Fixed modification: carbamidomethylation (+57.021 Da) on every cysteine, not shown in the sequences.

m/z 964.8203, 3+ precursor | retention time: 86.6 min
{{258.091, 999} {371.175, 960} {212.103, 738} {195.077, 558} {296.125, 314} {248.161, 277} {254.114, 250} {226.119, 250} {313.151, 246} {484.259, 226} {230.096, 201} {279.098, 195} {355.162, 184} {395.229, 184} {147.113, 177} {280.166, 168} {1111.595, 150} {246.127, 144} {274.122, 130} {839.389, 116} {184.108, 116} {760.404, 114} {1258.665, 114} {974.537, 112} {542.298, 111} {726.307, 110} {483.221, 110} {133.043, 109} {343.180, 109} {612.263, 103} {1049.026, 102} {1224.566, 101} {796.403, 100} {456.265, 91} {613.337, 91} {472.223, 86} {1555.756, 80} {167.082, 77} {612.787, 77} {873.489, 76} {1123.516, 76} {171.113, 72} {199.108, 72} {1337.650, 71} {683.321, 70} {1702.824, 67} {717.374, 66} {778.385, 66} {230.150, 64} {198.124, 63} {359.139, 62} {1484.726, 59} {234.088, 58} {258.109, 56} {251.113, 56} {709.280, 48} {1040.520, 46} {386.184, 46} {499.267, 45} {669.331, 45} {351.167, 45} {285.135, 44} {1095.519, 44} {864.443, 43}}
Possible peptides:
- NPTPCIIPQEQENIFHTIFAFFTK: 0.99
Monoisotopic mass: 2891.4316 Da | Mass error: +2.6 ppm | Species: Homo sapiens | Precursor neutral mass: 2891.439 Da | Residues whose order the peaks leave open: N1-P2, P4-I6, P8-I14
Assignments: y1 (147.113); y2 (248.161); y3 (395.229); y4 (542.298); y5 (613.337); y6 (760.404); y7 (873.489); y8 (974.537); y9 (1111.595); y10 (1258.665); y17²⁺ (1049.026); b2 (212.103); b3 (313.151); b6 (683.321); b7 (796.403); y2-H2O (230.150); y17-NH3²⁺ (1040.520); b2-NH3 (195.077); b3-NH3 (296.125); a2 (184.108); int PQE (355.162); int TPC (359.139); int PCI (371.175); int FHT (386.184); int TPCI (472.223); int PQEQ (483.221); int PCII (484.259); int IFHT (499.267); int PQEQE (612.263); int PQEQEN (726.307); immonium C(cam) (133.043)

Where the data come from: Sampled organism(s): Homo sapiens. Conditions of this sample: clinical group: histologically normal; time: fetal; material: gut; extract: SDS-PAGE gel protein fractionation; method: gel fractionation, LTQ Orbitrap Velos; fraction: 05. The protease here was trypsin. The experiment used HCD for fragmentation.